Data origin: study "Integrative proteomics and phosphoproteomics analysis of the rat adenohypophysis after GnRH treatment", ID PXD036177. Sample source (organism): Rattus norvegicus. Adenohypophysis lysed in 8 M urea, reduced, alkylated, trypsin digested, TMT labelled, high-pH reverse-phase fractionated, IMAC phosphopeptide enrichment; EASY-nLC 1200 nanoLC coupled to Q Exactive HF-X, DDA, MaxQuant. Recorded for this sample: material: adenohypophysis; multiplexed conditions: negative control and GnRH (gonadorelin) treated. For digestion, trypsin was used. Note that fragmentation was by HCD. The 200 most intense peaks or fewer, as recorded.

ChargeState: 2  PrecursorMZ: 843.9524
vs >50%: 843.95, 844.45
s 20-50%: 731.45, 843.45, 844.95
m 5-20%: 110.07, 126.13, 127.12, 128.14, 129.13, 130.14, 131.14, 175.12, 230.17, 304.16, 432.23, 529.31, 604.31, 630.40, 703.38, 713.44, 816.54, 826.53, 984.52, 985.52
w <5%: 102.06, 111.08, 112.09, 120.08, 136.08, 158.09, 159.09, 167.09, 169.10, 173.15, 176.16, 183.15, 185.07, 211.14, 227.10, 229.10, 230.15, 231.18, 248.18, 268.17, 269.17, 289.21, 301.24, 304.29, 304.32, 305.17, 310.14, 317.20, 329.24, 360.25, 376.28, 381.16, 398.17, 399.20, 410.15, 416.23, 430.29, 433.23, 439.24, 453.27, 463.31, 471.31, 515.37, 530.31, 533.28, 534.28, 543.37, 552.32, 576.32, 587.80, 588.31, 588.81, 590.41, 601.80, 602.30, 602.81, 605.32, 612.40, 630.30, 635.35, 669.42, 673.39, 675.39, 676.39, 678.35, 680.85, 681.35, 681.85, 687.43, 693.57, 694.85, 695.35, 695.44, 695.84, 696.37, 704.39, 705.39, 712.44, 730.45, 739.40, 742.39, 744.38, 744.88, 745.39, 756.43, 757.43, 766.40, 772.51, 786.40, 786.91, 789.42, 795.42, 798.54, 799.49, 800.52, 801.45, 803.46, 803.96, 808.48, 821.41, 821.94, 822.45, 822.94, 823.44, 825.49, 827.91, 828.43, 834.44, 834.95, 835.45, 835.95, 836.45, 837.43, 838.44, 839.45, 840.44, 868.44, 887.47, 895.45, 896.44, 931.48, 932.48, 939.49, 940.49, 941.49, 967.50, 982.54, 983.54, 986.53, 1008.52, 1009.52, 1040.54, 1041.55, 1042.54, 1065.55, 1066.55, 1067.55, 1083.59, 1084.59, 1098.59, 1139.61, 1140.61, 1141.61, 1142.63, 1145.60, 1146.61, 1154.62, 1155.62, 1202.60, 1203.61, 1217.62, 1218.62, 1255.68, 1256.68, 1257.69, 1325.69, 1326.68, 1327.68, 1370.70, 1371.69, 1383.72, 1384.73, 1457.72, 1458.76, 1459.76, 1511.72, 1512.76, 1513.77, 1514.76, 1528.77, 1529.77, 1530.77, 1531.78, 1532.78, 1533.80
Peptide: (tmt)-SDTAVPMPLLEER (0.99)
Calculated mass: 1685.8861 Da; Matched intensity: 57%; Cleavages seen: 9 of 12; Source protein: Queuosine 5'-phosphate N-glycosylase/hydrolase (Qng1, A6KAK3); Observed mass: 1685.890 Da; Residues whose order the peaks leave open: P8-E11
Interpreted peaks: imm(E) 102.06, imm(R-NH3) 112.09, reporter ion 126.13, reporter ion 127.12, reporter ion 128.14, reporter ion 129.13, reporter ion 130.14, reporter ion 131.14, y1-NH3 158.09, y1 175.12, cleaved tag 230.17, cleaved tag iso1 231.18, int. AVP 268.17, a1 289.21, y2 304.16, y2 iso1 305.17, b1 317.20, b2 432.23, b2 iso1 433.23, int. PMPL 439.24, int. PLLE 453.27, b3 533.28, b3 iso1 534.28, int. PMPLL 552.32, a4 576.32, b4 604.31, b4 iso1 605.32, a5 675.39, a5 iso1 676.39, b5 703.38, b5 iso1 704.39, b5 iso2 705.39, y6-NH3 739.40, y6 756.43, y6 iso1 757.43, precursor-H2O^2 834.95, precursor-H2O^2 iso1 835.45, precursor-H2O^2 iso2 835.95, precursor-H2O^2 iso3 836.45, precursor^2 843.95, precursor^2 iso1 844.45, precursor^2 iso2 844.95, y7 887.47, b7 931.48, b7 iso1 932.48, y8-NH3 967.50, y8 984.52, y8 iso1 985.52, y8 iso2 986.53, y9 1083.59, y9 iso1 1084.59, y10 1154.62, y10 iso1 1155.62, y11 1255.68, y11 iso1 1256.68, y12 1370.70, y12 iso1 1371.69